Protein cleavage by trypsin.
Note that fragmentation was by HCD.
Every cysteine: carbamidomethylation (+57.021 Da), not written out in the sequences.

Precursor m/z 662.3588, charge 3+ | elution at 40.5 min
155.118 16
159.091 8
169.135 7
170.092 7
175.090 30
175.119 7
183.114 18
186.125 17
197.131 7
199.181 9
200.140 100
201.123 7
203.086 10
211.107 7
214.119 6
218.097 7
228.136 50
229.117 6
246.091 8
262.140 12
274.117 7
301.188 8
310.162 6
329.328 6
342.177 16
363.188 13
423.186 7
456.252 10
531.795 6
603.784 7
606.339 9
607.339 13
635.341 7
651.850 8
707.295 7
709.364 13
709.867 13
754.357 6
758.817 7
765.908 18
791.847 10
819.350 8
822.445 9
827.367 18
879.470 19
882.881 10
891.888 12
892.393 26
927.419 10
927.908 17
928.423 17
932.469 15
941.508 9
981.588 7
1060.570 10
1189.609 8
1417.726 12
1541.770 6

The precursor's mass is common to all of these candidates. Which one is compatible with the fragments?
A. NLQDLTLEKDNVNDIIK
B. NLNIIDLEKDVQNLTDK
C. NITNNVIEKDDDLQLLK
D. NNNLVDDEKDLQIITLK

Option B, NLNIIDLEKDVQNLTDK.

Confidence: confident
Interpreted peaks:
200.140,a2
201.123,int(ID-CO)
211.107,b2-NH3
228.136,b2
229.117,int(ID)
262.140,y2
342.177,b3
363.188,y3
651.850,y11²⁺
709.364,y12²⁺
709.867,y12²⁺ 13C
765.908,y13²⁺
822.445,y14²⁺
879.470,y15²⁺
932.469,y8
1060.570,y9
1189.609,y10
1417.726,y12